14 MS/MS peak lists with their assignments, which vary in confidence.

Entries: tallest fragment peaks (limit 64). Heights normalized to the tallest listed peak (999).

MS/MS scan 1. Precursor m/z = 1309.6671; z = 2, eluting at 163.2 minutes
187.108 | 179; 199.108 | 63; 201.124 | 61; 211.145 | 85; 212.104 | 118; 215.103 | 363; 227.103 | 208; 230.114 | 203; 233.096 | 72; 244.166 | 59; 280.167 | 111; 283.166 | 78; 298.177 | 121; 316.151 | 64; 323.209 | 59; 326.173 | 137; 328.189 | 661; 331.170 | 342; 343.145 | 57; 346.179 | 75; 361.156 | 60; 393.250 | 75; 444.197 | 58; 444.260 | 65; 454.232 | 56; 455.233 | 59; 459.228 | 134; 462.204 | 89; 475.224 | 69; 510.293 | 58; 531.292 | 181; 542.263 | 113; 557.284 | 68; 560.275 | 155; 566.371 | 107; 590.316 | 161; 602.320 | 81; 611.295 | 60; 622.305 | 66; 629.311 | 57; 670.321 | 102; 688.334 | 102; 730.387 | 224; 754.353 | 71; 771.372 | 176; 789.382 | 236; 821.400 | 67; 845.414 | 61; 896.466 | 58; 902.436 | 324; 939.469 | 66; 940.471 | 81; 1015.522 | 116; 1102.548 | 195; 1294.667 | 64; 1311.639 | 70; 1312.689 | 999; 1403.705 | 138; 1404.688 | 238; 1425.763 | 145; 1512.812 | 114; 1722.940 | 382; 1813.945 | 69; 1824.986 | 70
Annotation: no assignments
ID: unassigned
Measured neutral mass: 2617.320 Da

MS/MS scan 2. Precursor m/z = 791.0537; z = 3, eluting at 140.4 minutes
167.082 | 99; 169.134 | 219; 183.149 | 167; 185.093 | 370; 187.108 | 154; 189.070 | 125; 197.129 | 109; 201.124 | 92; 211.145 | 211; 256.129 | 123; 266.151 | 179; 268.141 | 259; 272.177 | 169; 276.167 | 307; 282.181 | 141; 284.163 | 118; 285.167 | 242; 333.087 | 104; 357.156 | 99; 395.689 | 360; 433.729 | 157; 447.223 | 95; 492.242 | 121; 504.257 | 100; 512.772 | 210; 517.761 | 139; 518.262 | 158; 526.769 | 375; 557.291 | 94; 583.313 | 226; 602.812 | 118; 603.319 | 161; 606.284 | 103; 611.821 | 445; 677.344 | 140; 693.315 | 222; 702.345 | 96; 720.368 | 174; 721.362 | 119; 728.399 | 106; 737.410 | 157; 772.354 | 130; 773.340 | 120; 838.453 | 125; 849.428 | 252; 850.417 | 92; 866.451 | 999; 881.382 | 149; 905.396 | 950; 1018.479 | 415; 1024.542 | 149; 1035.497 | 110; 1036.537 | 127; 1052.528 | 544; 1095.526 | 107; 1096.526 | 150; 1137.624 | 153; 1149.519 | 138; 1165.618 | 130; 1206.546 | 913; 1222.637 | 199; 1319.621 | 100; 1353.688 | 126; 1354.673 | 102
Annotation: 1149.52 -> y11, 1206.55 -> y12 +G, 1319.62 -> y13 +I, 285.17 -> b2 +QR, 737.41 -> b7, 866.45 -> b8 +E, 433.73 -> b8²⁺, 1052.53 -> b9 +W, 526.77 -> b9²⁺, 1165.62 -> b10 +I, 583.31 -> b10²⁺, 1222.64 -> b11 +G, 611.82 -> b11²⁺, 268.14 -> b2-NH3, 849.43 -> b8-NH3, 1035.50 -> b9-NH3, 517.76 -> b9-H2O²⁺, 518.26 -> b9-NH3²⁺, 602.81 -> b11-H2O²⁺, 838.45 -> a8, 1024.54 -> a9, 1137.62 -> a10, 167.08 -> internal PS-H2O, 185.09 -> internal PS, 603.32 -> b11-H2O²⁺ M+1
ID: QRPGQGLEWIGEINPSNGGTNF 90%
Calculated monoisotopic mass: 2370.1353 Da; Intensity explained: 50%; Measured neutral mass: 2370.139 Da

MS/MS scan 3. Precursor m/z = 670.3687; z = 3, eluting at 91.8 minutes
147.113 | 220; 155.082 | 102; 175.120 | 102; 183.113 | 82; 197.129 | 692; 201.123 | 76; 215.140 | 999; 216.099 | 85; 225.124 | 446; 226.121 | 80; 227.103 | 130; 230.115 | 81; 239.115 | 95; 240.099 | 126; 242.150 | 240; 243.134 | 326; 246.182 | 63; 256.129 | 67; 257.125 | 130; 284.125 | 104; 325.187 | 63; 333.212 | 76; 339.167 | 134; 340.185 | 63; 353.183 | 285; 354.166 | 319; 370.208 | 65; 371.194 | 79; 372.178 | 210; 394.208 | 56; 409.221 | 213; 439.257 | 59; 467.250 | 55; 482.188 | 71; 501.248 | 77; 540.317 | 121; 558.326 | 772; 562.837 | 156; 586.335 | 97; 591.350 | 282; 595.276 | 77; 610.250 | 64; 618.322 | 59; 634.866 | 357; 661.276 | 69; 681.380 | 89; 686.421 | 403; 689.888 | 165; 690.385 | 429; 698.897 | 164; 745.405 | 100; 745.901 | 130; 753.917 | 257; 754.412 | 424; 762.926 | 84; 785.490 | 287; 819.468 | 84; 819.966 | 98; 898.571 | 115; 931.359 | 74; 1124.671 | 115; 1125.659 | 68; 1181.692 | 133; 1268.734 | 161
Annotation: 147.11 -> y1 +K, 246.18 -> y2 +V, 333.21 -> y3 +S, 558.33 -> y6 +PGA, 686.42 -> y7 +K, 785.49 -> y8 +V, 898.57 -> y9 +L, 1124.67 -> y11 +PE, 562.84 -> y11²⁺, 1181.69 -> y12 +G, 591.35 -> y12²⁺, 1268.73 -> y13 +S, 634.87 -> y13²⁺, 819.97 -> y16²⁺ +LQE, 243.13 -> b2 +E(+14.02)V, 371.19 -> b3 +Q, 540.32 -> y6-H2O, 690.39 -> y14-H2O²⁺, 754.41 -> y15-H2O²⁺, 225.12 -> b2-H2O, 353.18 -> b3-H2O, 354.17 -> b3-NH3, 467.25 -> b4-NH3, 215.14 -> a2, 155.08 -> internal GP, 216.10 -> internal GAS, 226.12 -> internal PGA, 227.10 -> internal PE, 242.15 -> internal QL, 284.13 -> internal GPE, 340.19 -> internal PEL, 370.21 -> internal QLQ, 439.26 -> internal PELV
ID: E(+14.02)VQLQESGPELVKPGASVK 85% / something unlisted 15%
Calculated monoisotopic mass: 2008.0841 Da; Intensity explained: 66%; Measured neutral mass: 2008.084 Da

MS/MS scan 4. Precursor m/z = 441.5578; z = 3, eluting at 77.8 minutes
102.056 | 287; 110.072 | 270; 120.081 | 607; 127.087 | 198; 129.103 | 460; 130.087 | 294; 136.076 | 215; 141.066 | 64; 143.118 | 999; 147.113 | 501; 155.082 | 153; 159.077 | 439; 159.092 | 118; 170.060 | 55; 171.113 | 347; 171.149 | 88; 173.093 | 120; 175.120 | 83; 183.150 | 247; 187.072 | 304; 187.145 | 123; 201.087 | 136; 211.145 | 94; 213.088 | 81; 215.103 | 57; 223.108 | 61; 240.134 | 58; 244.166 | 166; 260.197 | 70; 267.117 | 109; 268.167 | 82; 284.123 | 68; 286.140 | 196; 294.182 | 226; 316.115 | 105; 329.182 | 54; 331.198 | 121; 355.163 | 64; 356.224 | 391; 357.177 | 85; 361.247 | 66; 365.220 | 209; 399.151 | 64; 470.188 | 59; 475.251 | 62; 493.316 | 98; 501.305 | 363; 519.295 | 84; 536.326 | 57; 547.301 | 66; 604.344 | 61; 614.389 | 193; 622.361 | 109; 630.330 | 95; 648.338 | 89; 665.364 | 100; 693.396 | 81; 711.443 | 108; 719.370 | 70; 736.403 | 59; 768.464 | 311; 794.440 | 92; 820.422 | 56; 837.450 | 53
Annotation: 147.11 -> y1 +K, 294.18 -> y2 +F, 365.22 -> y3 +A, 536.33 -> y4 +K(+43.01), 665.36 -> y5 +E, 736.40 -> y6 +A, 837.45 -> y7 +T, 171.11 -> b2 +AV, 286.14 -> b3 +D, 357.18 -> b4 +A, 129.10 -> y1-H2O, 130.09 -> y1-NH3, 519.30 -> y4-NH3, 648.34 -> y5-NH3, 719.37 -> y6-NH3, 820.42 -> y7-NH3, 143.12 -> a2, 329.18 -> a4, 316.12 -> internal DAE, 102.06 -> immonium E, 120.08 -> immonium F
ID: AVDAETAEK(+43.01)AFK 90%
Calculated monoisotopic mass: 1321.6514 Da; Intensity explained: 46%; Measured neutral mass: 1321.652 Da

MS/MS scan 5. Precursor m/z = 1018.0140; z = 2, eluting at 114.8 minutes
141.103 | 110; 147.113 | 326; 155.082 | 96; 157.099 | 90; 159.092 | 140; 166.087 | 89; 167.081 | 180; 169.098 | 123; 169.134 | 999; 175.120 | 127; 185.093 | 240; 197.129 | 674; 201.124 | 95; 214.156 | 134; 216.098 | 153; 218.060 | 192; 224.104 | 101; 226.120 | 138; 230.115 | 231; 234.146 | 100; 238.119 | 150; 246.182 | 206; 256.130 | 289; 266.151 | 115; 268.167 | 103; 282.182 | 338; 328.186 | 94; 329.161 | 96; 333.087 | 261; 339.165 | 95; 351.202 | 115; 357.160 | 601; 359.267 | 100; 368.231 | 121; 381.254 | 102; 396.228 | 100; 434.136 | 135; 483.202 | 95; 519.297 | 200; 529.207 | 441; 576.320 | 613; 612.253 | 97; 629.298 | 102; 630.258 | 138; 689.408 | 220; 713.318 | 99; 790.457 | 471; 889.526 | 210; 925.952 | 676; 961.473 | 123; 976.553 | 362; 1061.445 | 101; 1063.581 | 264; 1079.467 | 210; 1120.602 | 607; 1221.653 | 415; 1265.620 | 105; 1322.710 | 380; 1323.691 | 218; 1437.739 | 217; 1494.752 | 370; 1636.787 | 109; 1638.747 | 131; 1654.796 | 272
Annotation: 147.11 -> y1 +K, 246.18 -> y2 +V, 359.27 -> y3 +L, 519.30 -> y4 +C(+57.02), 576.32 -> y5 +G, 689.41 -> y6 +L, 790.46 -> y7 +T, 889.53 -> y8 +V, 976.55 -> y9 +S, 1063.58 -> y10 +S, 1120.60 -> y11 +G, 1221.65 -> y12 +T, 1322.71 -> y13 +T, 1437.74 -> y14 +D, 1494.75 -> y15 +G, 1654.80 -> y16 +C(+57.02), 925.95 -> y18²⁺ +PV, 961.47 -> y19²⁺ +A, 282.18 -> b3 +LAP, 381.25 -> b4 +V, 713.32 -> b7 +C(+57.02)GD, 1636.79 -> y16-H2O, 141.10 -> internal AP-CO, 169.10 -> internal AP, 169.13 -> internal PV-CO, 197.13 -> internal PV, 201.12 -> internal VT, 218.06 -> internal C(+57.02)G, 268.17 -> internal APV, 333.09 -> internal C(+57.02)GD, 357.16 -> internal PVC(+57.02), 434.14 -> internal C(+57.02)GDT, 529.21 -> internal PVC(+57.02)GD, 630.26 -> internal PVC(+57.02)GDT
ID: LAPVC(+57.02)GDTTGSSVTLGC(+57.02)LVK 99%
Calculated monoisotopic mass: 2034.0126 Da; Intensity explained: 72%; Measured neutral mass: 2034.013 Da

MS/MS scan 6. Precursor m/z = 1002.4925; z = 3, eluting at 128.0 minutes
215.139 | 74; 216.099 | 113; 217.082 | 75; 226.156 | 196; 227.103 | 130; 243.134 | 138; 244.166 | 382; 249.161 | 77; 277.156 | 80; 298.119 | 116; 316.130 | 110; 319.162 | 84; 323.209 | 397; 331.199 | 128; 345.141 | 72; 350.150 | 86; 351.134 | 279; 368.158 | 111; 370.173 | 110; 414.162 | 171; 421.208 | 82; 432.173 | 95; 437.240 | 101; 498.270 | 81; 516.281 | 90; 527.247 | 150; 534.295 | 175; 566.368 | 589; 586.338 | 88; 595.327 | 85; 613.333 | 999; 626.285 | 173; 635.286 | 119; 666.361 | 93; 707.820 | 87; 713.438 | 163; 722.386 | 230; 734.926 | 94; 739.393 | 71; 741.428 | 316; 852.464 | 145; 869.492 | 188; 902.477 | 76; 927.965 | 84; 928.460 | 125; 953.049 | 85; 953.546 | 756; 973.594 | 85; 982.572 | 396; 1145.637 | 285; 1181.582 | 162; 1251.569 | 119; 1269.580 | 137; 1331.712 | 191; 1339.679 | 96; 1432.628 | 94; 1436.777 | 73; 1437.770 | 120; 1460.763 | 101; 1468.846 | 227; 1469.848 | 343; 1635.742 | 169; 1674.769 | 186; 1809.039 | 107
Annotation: no assignments
ID: unknown
Measured neutral mass: 3004.456 Da

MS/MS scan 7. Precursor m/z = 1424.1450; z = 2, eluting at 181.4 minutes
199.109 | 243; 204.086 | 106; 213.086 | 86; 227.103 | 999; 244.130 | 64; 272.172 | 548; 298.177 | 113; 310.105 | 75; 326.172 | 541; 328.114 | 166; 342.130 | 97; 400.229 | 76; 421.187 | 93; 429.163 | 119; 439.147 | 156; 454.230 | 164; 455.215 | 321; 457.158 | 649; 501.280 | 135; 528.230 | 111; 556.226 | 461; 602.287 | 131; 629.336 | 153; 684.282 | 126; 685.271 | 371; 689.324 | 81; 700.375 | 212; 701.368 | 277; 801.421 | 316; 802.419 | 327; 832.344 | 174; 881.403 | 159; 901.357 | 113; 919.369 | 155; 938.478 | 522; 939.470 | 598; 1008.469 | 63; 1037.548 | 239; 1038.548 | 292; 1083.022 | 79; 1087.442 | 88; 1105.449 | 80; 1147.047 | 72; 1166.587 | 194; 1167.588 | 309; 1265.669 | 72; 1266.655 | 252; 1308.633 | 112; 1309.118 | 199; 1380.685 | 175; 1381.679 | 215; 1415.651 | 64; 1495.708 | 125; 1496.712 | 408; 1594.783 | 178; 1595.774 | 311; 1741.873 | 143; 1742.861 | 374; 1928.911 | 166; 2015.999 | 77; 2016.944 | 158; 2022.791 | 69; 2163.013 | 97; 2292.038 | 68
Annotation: 272.17 -> y2 +PR, 400.23 -> y3 +Q, 501.28 -> y4 +T, 701.37 -> y6 +AQ(+0.98), 802.42 -> y7 +T, 939.47 -> y8 +H, 1038.55 -> y9 +V, 1167.59 -> y10 +E, 1266.66 -> y11 +V, 1381.68 -> y12 +D, 1496.71 -> y13 +D, 1595.77 -> y14 +V, 1742.86 -> y15 +F, 1928.91 -> y16 +W, 1008.47 -> y17²⁺ +S, 2163.01 -> y18 +F, 2292.04 -> y19 +Q(+0.98), 1309.12 -> y22²⁺ +PEV, 328.11 -> b3 +DDP, 457.16 -> b4 +E, 556.23 -> b5 +V, 685.27 -> b6 +Q(+0.98), 832.34 -> b7 +F, 919.37 -> b8 +S, 1105.45 -> b9 +W, 310.11 -> b3-H2O, 439.15 -> b4-H2O, 901.36 -> b8-H2O, 1087.44 -> b9-H2O, 429.16 -> a4, 528.23 -> a5, 1415.65 -> precursor-NH3²⁺, 199.11 -> internal PE-CO, 213.09 -> internal DP, 227.10 -> internal PE, 326.17 -> internal PEV, 342.13 -> internal DPE, 421.19 -> internal FSW, 455.22 -> internal PEVQ(+0.98), 602.29 -> internal PEVQ(+0.98)F
ID: DDPEVQ(+0.98)FSWFVDDVEVHTAQ(+0.98)TQPR 90% / DDPEVQ(+0.98)FSWFVDDVEVHTAQTQPR selected as M+1 10%
Calculated monoisotopic mass: 2846.2671 Da; Intensity explained: 73%; Measured neutral mass: 2846.275 Da

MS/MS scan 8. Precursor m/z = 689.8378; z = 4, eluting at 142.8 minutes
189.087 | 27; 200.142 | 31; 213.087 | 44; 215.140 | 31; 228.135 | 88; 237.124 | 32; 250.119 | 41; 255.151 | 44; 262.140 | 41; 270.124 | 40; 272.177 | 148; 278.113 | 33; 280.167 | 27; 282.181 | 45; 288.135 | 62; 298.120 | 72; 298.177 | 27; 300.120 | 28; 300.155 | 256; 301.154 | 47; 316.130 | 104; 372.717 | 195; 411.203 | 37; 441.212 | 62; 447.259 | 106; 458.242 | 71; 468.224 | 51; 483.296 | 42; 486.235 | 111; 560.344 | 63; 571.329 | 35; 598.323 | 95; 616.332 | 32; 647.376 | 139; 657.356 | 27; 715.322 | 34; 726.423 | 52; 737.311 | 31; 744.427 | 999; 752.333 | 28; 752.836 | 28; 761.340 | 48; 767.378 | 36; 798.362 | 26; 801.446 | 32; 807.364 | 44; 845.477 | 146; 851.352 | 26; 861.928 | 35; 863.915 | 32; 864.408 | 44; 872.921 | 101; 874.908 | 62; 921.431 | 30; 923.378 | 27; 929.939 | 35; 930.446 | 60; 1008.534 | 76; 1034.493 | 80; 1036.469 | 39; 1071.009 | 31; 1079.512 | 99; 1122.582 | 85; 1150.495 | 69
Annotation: 262.14 -> y2 +DK, 767.38 -> y13²⁺, 872.92 -> y15²⁺ +PN, 929.94 -> y16²⁺ +N, 1079.51 -> y19²⁺ +GEI, 300.16 -> b3 +GLE, 486.24 -> b4 +W, 715.32 -> y12-NH3²⁺, 863.92 -> y15-H2O²⁺, 864.41 -> y15-NH3²⁺, 921.43 -> y16-NH3²⁺, 1071.01 -> y19-NH3²⁺, 468.22 -> b4-H2O, 458.24 -> a4, 930.45 -> y16²⁺ M+1
ID: GLEWIGEINPNSSTINY(+79.97)TPSLKDK 30% / something unlisted 70%
Measured neutral mass: 2755.322 Da

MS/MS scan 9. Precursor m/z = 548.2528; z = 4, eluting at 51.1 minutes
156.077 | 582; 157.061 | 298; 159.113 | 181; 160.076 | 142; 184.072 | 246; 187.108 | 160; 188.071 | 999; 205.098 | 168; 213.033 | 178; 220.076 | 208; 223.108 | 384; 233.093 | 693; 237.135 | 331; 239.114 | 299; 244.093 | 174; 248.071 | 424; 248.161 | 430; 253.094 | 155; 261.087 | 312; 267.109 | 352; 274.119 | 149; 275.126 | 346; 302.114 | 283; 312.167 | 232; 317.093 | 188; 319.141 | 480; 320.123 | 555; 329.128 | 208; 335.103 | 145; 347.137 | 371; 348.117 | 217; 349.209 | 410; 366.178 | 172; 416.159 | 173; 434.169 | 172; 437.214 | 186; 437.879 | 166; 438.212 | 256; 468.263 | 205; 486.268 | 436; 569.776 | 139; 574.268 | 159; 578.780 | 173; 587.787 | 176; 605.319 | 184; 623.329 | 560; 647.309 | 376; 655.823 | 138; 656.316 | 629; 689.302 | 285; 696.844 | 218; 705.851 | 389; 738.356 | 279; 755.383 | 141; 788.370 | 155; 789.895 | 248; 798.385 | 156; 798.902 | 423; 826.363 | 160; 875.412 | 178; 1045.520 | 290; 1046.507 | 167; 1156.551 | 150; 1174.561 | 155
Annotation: 248.16 -> y2 +TK, 349.21 -> y3 +T, 486.27 -> y4 +H, 623.33 -> y5 +H, 312.17 -> y5²⁺, 1156.55 -> y10, 578.78 -> y10²⁺, 647.31 -> y11²⁺ +H, 696.84 -> y12²⁺ +V, 789.90 -> y14²⁺ +SV, 468.26 -> y4-H2O, 605.32 -> y5-H2O, 569.78 -> y10-H2O²⁺, 184.07 -> b2-H2O, 347.14 -> b3-H2O, 348.12 -> b3-NH3, 434.17 -> b4-H2O, 317.09 -> internal SC(+57.02)S-H2O, 335.10 -> internal SC(+57.02)S, 366.18 -> internal VHE, 437.21 -> internal HEGL
ID: NSYSC(+57.02)SVVHEGLHN(-17.03)HHTTK 35% / something unlisted 65%
Measured neutral mass: 2188.982 Da

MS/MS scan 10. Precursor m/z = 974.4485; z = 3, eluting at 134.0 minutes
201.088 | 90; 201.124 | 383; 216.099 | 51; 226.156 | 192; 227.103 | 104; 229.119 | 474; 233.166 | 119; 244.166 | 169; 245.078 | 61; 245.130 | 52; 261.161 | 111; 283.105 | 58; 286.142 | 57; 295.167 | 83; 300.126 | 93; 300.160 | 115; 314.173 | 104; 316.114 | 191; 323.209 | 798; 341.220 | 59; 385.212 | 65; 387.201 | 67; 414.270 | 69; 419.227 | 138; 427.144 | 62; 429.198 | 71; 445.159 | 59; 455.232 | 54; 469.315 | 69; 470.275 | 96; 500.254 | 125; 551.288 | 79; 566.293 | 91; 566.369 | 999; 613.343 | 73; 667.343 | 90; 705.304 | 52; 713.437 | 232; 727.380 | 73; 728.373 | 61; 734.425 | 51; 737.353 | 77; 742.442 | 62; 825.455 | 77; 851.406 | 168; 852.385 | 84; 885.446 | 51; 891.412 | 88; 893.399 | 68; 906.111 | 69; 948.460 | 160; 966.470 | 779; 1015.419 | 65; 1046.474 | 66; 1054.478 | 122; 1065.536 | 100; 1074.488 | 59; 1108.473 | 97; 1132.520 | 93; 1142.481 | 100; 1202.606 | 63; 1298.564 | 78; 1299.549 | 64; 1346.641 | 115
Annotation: 419.23 -> y5, 566.29 -> y6 +F, 667.34 -> y7 +T, 737.35 -> y14²⁺, 229.12 -> b2 +VE, 300.16 -> b3 +A, 429.20 -> b4 +E, 1299.55 -> b11, 201.12 -> a2
ID: VEAEDLGVYYC(+57.02)FQ(+0.98)ASHVPWTFGGGTK selected as M+2 70% / VEAEDLGVYYC(+57.02)FQASHVPWTFGGGTK selected as M+3 5% / something unlisted 25%
Measured neutral mass: 2920.324 Da (M+2 peak)

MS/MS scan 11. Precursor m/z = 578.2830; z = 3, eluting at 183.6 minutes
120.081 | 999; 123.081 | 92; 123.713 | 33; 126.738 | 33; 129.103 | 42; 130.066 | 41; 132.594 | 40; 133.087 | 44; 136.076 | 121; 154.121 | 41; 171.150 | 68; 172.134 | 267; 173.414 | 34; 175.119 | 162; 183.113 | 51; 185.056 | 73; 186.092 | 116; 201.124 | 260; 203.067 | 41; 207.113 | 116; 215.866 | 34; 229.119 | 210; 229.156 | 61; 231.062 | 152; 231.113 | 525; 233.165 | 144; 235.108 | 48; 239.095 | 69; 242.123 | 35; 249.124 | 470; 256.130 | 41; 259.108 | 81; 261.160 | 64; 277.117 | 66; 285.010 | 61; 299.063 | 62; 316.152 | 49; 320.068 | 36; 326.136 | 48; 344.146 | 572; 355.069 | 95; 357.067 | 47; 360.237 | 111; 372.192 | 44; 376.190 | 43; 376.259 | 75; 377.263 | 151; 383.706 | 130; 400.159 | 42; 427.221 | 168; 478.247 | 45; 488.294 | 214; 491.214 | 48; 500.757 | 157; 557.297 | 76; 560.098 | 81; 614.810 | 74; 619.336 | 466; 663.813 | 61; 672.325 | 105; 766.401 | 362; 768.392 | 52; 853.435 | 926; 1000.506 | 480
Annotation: 175.12 -> y1 +R, 360.24 -> y2 +K(+57.02), 488.29 -> y3 +Q, 619.34 -> y4 +M, 766.40 -> y5 +F, 383.71 -> y5²⁺, 853.44 -> y6 +S, 427.22 -> y6²⁺, 1000.51 -> y7 +F, 500.76 -> y7²⁺, 557.30 -> y8²⁺ +L, 614.81 -> y9²⁺ +D, 672.33 -> y10²⁺ +D, 277.12 -> b2 +EF, 663.81 -> y10-NH3²⁺, 259.11 -> b2-H2O, 372.19 -> b3-H2O, 249.12 -> a2, 201.12 -> internal LD-CO, 203.07 -> internal DD-CO, 207.11 -> internal FS-CO, 229.12 -> internal LD, 231.06 -> internal DD, 233.17 -> internal FL-CO, 235.11 -> internal FS, 261.16 -> internal FL, 344.15 -> internal LDD, 491.21 -> internal FLDD, 120.08 -> immonium F
ID: EFLDDLFSFMQK(+57.02)R 90%
Calculated monoisotopic mass: 1731.8290 Da; Intensity explained: 71%; Measured neutral mass: 1731.827 Da

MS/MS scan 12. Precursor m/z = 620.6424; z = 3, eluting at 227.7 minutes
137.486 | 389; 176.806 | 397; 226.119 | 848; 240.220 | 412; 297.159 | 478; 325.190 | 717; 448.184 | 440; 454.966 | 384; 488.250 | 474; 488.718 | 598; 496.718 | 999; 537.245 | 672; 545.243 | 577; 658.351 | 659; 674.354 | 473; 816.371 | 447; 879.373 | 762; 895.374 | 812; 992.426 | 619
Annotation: 895.37 -> y7, 448.18 -> y7²⁺, 992.43 -> y8 +P, 496.72 -> y8²⁺, 545.24 -> y9²⁺ +P, 297.16 -> b3 +APQ, 658.35 -> b6 +VYV, 226.12 -> internal PQ, 325.19 -> internal PQV, 488.25 -> internal PQVY
ID: APQVYVLPPP(+15.99)EEEM(+15.99)TK 25% / APQVYVLPP(+15.99)PEEEM(+15.99)TK 10% / something unlisted 65%
Measured neutral mass: 1858.905 Da

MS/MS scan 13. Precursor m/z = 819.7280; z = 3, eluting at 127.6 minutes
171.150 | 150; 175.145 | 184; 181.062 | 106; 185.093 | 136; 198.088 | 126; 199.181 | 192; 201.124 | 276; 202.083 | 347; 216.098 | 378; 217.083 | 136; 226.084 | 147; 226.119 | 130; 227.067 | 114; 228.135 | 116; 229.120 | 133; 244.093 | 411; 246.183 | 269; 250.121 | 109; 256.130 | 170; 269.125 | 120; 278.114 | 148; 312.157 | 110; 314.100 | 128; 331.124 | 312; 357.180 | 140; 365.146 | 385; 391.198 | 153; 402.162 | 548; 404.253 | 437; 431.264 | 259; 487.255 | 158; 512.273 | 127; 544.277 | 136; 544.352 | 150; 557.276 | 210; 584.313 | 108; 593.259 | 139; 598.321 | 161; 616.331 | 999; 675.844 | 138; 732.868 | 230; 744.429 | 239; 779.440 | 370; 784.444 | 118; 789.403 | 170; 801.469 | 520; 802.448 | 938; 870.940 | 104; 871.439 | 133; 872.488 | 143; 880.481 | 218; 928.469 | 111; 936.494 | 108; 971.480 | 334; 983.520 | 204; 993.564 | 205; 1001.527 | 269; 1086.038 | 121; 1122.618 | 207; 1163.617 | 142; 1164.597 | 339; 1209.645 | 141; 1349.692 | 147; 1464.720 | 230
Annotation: 246.18 -> y2 +VK, 404.25 -> y4 +GT, 616.33 -> y6 +PD, 744.43 -> y7 +K, 872.49 -> y8 +Q, 1001.53 -> y9 +Q(+0.98), 1164.60 -> y10 +Y, 675.84 -> y11²⁺ +W, 1464.72 -> y12 +N, 732.87 -> y12²⁺, 789.40 -> y13²⁺ +L, 870.94 -> y14²⁺ +Y, 971.48 -> y16²⁺ +SN, 402.16 -> b4, 598.32 -> y6-H2O, 983.52 -> y9-H2O, 269.13 -> b3-H2O, 331.12 -> internal SQD, 357.18 -> internal QDI, 365.15 -> internal SNY, 391.20 -> internal NYL, 871.44 -> y14²⁺ M+1
ID: ASQDISNYLNWYQ(+0.98)QKPDGTVK selected as M+1 90%
Calculated monoisotopic mass: 2455.1656 Da; Intensity explained: 42%; Measured neutral mass: 2456.162 Da (M+1 peak)

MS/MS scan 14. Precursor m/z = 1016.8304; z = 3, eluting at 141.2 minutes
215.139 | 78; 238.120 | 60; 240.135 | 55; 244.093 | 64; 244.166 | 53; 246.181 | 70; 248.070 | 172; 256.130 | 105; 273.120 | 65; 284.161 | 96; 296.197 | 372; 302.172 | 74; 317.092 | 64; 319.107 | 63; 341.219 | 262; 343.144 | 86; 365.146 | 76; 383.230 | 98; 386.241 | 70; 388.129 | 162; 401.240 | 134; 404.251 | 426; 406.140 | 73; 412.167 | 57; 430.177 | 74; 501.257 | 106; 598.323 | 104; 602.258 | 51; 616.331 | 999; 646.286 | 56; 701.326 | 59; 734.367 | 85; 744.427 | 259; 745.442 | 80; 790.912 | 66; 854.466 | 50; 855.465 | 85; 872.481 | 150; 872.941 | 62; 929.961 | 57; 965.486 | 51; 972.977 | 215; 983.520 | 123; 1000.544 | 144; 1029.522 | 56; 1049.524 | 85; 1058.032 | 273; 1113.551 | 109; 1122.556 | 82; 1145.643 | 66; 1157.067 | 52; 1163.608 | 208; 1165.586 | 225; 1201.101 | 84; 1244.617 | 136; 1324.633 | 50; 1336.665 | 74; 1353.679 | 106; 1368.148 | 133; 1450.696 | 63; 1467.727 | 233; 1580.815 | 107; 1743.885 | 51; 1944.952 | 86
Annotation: 246.18 -> y2 +VK, 404.25 -> y4 +GT, 616.33 -> y6 +PD, 744.43 -> y7 +K, 872.48 -> y8 +Q, 1000.54 -> y9 +Q, 1163.61 -> y10 +Y, 1353.68 -> y11 +W(+3.99), 1467.73 -> y12 +N, 734.37 -> y12²⁺, 1580.82 -> y13 +L, 790.91 -> y13²⁺, 1743.89 -> y14 +Y, 1944.95 -> y16 +SN, 972.98 -> y16²⁺, 1029.52 -> y17²⁺ +I, 1058.03 -> y18²⁺ +G, 1165.59 -> y20²⁺ +SQ, 1201.10 -> y21²⁺ +A, 1244.62 -> y22²⁺ +S, 1324.63 -> y23²⁺ +C(+57.02), 1368.15 -> y24²⁺ +S, 401.24 -> b4, 386.24 -> y4-H2O, 598.32 -> y6-H2O, 854.47 -> y8-H2O, 855.47 -> y8-NH3, 983.52 -> y9-NH3, 1336.67 -> y11-NH3, 1450.70 -> y12-NH3, 1049.52 -> y18-NH3²⁺, 1113.55 -> y19-NH3²⁺, 1157.07 -> y20-NH3²⁺, 296.20 -> b3-H2O, 383.23 -> b4-H2O, 701.33 -> b7-H2O, 215.14 -> internal TI, 248.07 -> internal SC(+57.02), 273.12 -> internal SQG, 284.16 -> internal TIS-H2O, 302.17 -> internal TIS, 319.11 -> internal C(+57.02)SA, 365.15 -> internal SNY, 406.14 -> internal SC(+57.02)SA
ID: VTISC(+57.02)SASQGISNYLNW(+3.99)YQQKPDGTVK 90%
Calculated monoisotopic mass: 3047.4659 Da; Intensity explained: 79%; Measured neutral mass: 3047.469 Da

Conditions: Digestion: trypsin. Which instrument and fragmentation? Q Exactive HF and HCD.